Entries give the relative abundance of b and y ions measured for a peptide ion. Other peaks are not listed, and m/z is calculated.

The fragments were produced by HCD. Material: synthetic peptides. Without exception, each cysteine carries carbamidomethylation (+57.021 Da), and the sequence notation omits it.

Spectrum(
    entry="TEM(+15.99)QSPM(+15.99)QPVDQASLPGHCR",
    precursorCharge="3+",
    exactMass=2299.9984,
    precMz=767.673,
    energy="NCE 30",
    mass=[626.28, 854.90, 826.40, 313.65, 668.82, 898.41, 1336.64, 1140.52, 897.44, 593.22, 1025.49, 231.10, 739.37, 378.13, 529.23, 506.19, 965.37, 335.15, 570.76, 175.12, 370.19, 806.37, 837.31, 472.21, 449.22, 732.85, 1035.96, 1464.70, 1239.59, 962.44, 620.30, 513.25, 236.61, 413.70, 1276.52, 1161.49, 265.12],
    int=[100.0, 39.7, 30.4, 23.9, 19.5, 18.6, 18.4, 18.3, 18.1, 17.3, 13.7, 12.6, 12.0, 11.4, 9.6, 6.6, 6.4, 6.3, 5.4, 4.4, 3.6, 3.5, 3.2, 3.0, 3.0, 2.6, 2.5, 2.3, 2.2, 2.1, 1.9, 1.8, 1.8, 1.6, 1.5, 1.2, 0.9],
    ann=["y5", "y15++", "y7", "y5++", "y12++", "y16++", "y12", "y10", "y8", "b5", "y9", "b2", "y6", "b3", "y4", "b4", "b8", "y2", "y10++", "y1", "y6++", "y14++", "b7", "y3", "y8++", "y13++", "y18++", "y13", "y11", "y17++", "y11++", "y9++", "y3++", "y7++", "b11", "b10", "y4++"]
)

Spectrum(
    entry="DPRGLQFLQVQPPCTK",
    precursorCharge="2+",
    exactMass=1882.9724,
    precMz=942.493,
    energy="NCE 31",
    mass=[602.30, 884.98, 147.11, 505.24, 1282.69, 408.19, 248.16, 730.36, 829.42, 814.42, 464.26],
    int=[100.0, 83.0, 12.5, 12.1, 10.5, 6.6, 6.0, 3.8, 3.5, 3.2, 3.1],
    ann=["y5", "y15++", "y1", "y4", "b11", "y3", "y2", "y6", "y7", "b7", "b8++"]
)

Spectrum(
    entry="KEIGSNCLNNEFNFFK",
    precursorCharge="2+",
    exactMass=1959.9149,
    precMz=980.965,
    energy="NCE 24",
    mass=[852.40, 294.18, 371.23, 834.38, 702.36, 1590.70, 1059.49, 555.29, 916.92, 441.25, 902.44, 147.11, 1259.57, 945.45, 1332.60, 1667.75, 1172.57, 1406.64, 760.84, 1703.78, 629.33, 1016.48, 831.40, 1520.68, 789.36, 1533.68, 907.91, 515.28, 1446.65, 428.25, 258.14, 1130.53, 1814.82, 630.29, 795.85, 1832.83, 703.82],
    int=[100.0, 96.2, 64.4, 63.9, 61.8, 60.4, 56.6, 54.9, 47.2, 46.6, 41.9, 37.6, 36.8, 35.4, 33.8, 30.3, 28.5, 27.7, 25.3, 25.0, 24.0, 23.8, 23.3, 23.3, 21.8, 21.1, 20.4, 20.2, 19.8, 18.9, 15.9, 13.7, 13.3, 12.2, 11.6, 9.4, 5.1],
    ann=["y14++", "y2", "b3", "b14++", "y5", "y13", "y8", "y4", "y15++", "y3", "b8", "y1", "b11", "y7", "y10", "b14", "y9", "b12", "b13++", "y14", "b6", "b9", "y6", "b13", "b7", "y12", "b15++", "b5", "y11", "b4", "b2", "b10", "b15", "b11++", "y13++", "y15", "b12++"]
)

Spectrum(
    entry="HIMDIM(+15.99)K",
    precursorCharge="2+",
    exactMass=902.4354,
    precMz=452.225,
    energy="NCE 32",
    mass=[251.15, 497.22, 610.30, 294.15, 147.11, 653.30, 407.23, 766.38, 382.19, 522.26, 757.34],
    int=[100.0, 95.7, 64.9, 37.8, 37.4, 35.2, 22.6, 14.7, 9.3, 7.6, 5.0],
    ann=["b2", "b4", "b5", "y2", "y1", "y5", "y3", "y6", "b3", "y4", "b6"]
)

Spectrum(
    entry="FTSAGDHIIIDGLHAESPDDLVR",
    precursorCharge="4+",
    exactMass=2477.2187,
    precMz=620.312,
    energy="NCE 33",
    mass=[1001.49, 569.78, 930.45, 801.41, 249.12, 387.27, 714.38, 175.12, 931.46, 502.30, 654.83, 825.43, 744.04, 768.89, 1138.55, 712.34, 881.97, 777.72, 634.00, 617.33, 691.35, 274.19, 358.65, 357.69, 672.34, 739.38, 715.03, 626.32, 1423.68, 401.21],
    int=[100.0, 84.5, 74.3, 68.8, 64.4, 64.1, 59.5, 52.6, 50.7, 43.8, 38.7, 38.4, 23.3, 23.3, 22.0, 18.5, 14.3, 12.7, 9.4, 9.4, 8.6, 7.4, 6.0, 5.3, 5.2, 5.1, 4.7, 4.4, 3.8, 3.6],
    ann=["y9", "y10++", "y8", "y7", "b2", "y3", "y6", "y1", "b18++", "y4", "y12++", "y15++", "y21+++", "y14++", "y10", "y13++", "y16++", "y22+++", "y17+++", "y5", "y19+++", "y2", "b7++", "y6++", "y18+++", "b14++", "y20+++", "y11++", "y13", "y7++"]
)

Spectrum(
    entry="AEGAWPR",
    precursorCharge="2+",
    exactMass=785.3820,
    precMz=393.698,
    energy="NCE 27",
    mass=[586.31, 201.09, 272.17, 458.25, 258.11, 715.35, 529.29, 175.12, 329.15, 515.22],
    int=[100.0, 22.2, 18.4, 13.9, 6.9, 6.6, 6.3, 4.0, 1.2, 0.3],
    ann=["y5", "b2", "y2", "y3", "b3", "y6", "y4", "y1", "b4", "b5"]
)

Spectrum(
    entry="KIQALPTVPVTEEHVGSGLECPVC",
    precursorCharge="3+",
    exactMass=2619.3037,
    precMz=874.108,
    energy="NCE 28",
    mass=[179.05, 375.17, 554.37, 1123.58, 851.53, 1043.56, 535.20, 1221.64, 979.04, 278.12, 772.43, 821.96, 922.50, 850.47, 441.28, 426.27, 893.99, 370.24, 242.19],
    int=[100.0, 66.2, 48.9, 39.2, 35.9, 28.4, 19.5, 14.2, 10.5, 7.6, 6.4, 5.5, 5.5, 5.1, 4.7, 3.9, 3.3, 2.1, 1.6],
    ann=["y1", "y3", "b5", "b21++", "b8", "b20++", "y4", "b23++", "b19++", "y2", "b14++", "b15++", "b18++", "b16++", "b4", "b8++", "b17++", "b3", "b2"]
)

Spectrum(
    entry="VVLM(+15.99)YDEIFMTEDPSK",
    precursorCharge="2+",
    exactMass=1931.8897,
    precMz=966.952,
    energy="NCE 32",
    mass=[331.20, 199.14, 312.23, 954.42, 676.31, 446.22, 807.36, 1474.64, 147.11, 234.14, 459.26, 1311.58, 575.27, 1067.51, 1196.55],
    int=[100.0, 68.4, 37.8, 35.6, 34.9, 28.0, 25.6, 14.9, 14.7, 14.1, 13.6, 13.4, 11.2, 10.9, 10.0],
    ann=["y3", "b2", "b3", "y8", "y6", "y4", "y7", "y12", "y1", "y2", "b4", "y11", "y5", "y9", "y10"]
)

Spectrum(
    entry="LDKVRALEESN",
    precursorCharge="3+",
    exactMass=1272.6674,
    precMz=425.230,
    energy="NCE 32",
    mass=[133.06, 463.28, 683.42, 925.55, 229.12, 796.50, 398.76, 527.80, 220.09, 1054.59, 571.31, 342.21, 306.70, 456.28, 612.38, 357.21],
    int=[100.0, 34.0, 22.6, 21.6, 19.3, 15.6, 14.6, 14.0, 11.1, 10.7, 7.2, 5.7, 4.9, 4.6, 4.1, 3.8],
    ann=["y1", "b8++", "b6", "b8", "b2", "b7", "b7++", "b9++", "y2", "b9", "b10++", "b6++", "b5++", "b4", "b5", "b3"]
)

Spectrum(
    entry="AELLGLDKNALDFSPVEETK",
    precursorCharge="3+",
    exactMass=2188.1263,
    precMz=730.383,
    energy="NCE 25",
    mass=[702.37, 881.95, 314.17, 201.09, 1051.49, 789.40, 938.49, 936.47, 1025.56, 351.69, 627.34, 995.03, 427.26, 513.28, 1253.67, 712.39, 796.89, 853.44, 1164.58, 248.16, 477.77, 395.20, 506.25, 605.31, 954.53, 1138.65, 739.38, 597.36, 744.39, 468.74, 484.28, 377.20, 569.83, 147.11, 840.48, 1487.77, 1349.66, 700.87, 582.79],
    int=[100.0, 88.5, 86.2, 66.7, 63.0, 52.2, 50.2, 39.3, 33.4, 33.3, 32.5, 25.0, 18.6, 17.6, 14.0, 13.2, 12.9, 12.9, 11.7, 10.1, 10.0, 9.6, 8.7, 8.1, 8.0, 8.0, 7.5, 7.4, 7.1, 6.7, 5.9, 5.3, 3.9, 3.8, 3.5, 2.8, 2.4, 2.4, 2.3],
    ann=["y6", "y16++", "b3", "b2", "y9", "y7", "y17++", "y8", "b10", "y6++", "b12++", "y18++", "b4", "b10++", "b12", "b7", "y14++", "y15++", "y10", "y2", "b9++", "y7++", "y4", "y5", "b9", "b11", "y13++", "b6", "b14++", "y8++", "b5", "y3", "b11++", "y1", "b8", "b14", "y12", "b13++", "y10++"]
)

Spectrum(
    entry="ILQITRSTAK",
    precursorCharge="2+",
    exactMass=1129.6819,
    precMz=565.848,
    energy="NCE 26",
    mass=[904.52, 452.76, 147.11, 509.31, 776.46, 227.18, 663.38, 355.23, 218.15, 1017.61],
    int=[100.0, 99.3, 84.7, 72.7, 62.1, 44.4, 34.6, 26.8, 10.1, 7.3],
    ann=["y8", "y8++", "y1", "y9++", "y7", "b2", "y6", "b3", "y2", "y9"]
)

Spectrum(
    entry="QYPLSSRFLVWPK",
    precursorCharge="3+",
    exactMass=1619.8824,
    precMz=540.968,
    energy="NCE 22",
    mass=[665.39, 560.32, 292.13, 616.86, 516.80, 529.31, 244.17, 746.92, 430.24, 642.40, 147.11, 473.29],
    int=[100.0, 21.2, 12.1, 10.1, 7.2, 3.6, 3.2, 2.0, 1.5, 1.2, 1.1, 0.8],
    ann=["y11++", "y9++", "b2", "y10++", "y8++", "y4", "y2", "y12++", "y3", "y5", "y1", "y7++"]
)

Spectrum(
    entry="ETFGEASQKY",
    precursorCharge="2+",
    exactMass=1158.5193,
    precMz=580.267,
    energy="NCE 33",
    mass=[782.37, 310.18, 596.30, 929.44, 182.08, 525.27, 231.10, 725.35, 438.23, 465.22, 1030.48, 435.19],
    int=[100.0, 58.3, 57.2, 53.3, 29.7, 29.0, 21.1, 20.3, 11.9, 11.3, 5.4, 3.9],
    ann=["y7", "y2", "y5", "y8", "y1", "y4", "b2", "y6", "y3", "y8++", "y9", "b4"]
)

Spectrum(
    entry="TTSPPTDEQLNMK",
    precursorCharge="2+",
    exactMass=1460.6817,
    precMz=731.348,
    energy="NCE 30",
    mass=[586.78, 1075.51, 538.26, 1172.56, 978.46, 630.30, 1259.59, 877.41, 762.38, 392.20, 278.15, 203.10, 147.11, 505.28, 633.34, 700.31],
    int=[100.0, 28.0, 15.9, 12.5, 5.7, 5.6, 4.9, 4.2, 4.1, 3.2, 3.1, 2.8, 2.7, 2.4, 2.3, 0.9],
    ann=["y10++", "y9", "y9++", "y10", "y8", "y11++", "y11", "y7", "y6", "y3", "y2", "b2", "y1", "y4", "y5", "b7"]
)